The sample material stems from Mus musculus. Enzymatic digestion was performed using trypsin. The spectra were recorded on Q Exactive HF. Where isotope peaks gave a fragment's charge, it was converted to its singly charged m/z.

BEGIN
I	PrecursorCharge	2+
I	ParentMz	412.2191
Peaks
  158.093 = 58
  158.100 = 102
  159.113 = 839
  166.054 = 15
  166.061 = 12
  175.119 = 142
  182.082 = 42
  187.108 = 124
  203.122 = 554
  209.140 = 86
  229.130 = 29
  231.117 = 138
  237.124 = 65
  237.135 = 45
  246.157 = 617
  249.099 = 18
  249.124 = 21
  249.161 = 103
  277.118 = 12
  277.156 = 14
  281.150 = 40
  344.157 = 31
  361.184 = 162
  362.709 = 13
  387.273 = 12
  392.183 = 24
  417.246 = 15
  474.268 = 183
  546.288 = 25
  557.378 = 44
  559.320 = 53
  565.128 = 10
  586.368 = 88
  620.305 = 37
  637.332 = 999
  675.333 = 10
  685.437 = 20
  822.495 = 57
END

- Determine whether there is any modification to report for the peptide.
  No, there is none to report.

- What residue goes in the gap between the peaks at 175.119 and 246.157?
  Gap of 71.038 observed, consistent with residue mass 71.037 for alanine (A).

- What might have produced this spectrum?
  {"SVYIDAR": "very strong"}

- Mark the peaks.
  y1-NH3 at 158.09, a2 at 159.11, y1 at 175.12, b2 at 187.11, y2-NH3 at 229.13, y2 at 246.16, internal YI-CO at 249.16, internal YI at 277.16, y3-NH3 at 344.16, y3 at 361.18, internal YID at 392.18, y4 at 474.27, y5-NH3 at 620.31, y5 at 637.33